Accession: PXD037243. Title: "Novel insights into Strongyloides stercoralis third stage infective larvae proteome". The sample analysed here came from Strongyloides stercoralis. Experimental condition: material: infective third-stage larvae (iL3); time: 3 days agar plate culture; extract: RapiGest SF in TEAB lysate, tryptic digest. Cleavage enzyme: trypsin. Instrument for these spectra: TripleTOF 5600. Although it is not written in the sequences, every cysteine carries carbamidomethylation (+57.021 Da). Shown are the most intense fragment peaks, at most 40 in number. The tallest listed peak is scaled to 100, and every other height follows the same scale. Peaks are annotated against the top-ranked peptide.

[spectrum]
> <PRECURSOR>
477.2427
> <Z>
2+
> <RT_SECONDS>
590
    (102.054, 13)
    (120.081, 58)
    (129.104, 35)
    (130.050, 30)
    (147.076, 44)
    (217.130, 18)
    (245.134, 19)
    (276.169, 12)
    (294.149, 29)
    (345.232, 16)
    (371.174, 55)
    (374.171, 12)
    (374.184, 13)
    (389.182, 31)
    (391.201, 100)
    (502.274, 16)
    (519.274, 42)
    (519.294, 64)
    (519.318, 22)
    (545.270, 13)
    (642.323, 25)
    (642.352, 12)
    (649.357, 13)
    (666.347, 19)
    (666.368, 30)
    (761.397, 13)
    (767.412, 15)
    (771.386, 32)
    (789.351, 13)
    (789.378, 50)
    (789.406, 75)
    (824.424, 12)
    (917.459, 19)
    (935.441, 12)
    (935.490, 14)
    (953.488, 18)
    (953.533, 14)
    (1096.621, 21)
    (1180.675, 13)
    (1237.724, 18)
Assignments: y1 +Q 147.076; y2 +F 294.149; y3 +P 391.201; y4 +K 519.294; y5 +F 666.368; y6 +T 767.412; y7 +G 824.424; y1-NH3 130.050; y3-NH3 374.171; y4-NH3 502.274; b5-H2O 545.270; b6-H2O 642.323; b7-H2O 789.406; a1 102.054; immonium F 120.081
Rank 1: EGTFKPFQ (99%)
Mass error: +5.7 ppm; Share of listed intensity explained: 50%; From protein: Cytochrome c oxidase assembly factor 3 (A0A0K0E6B4)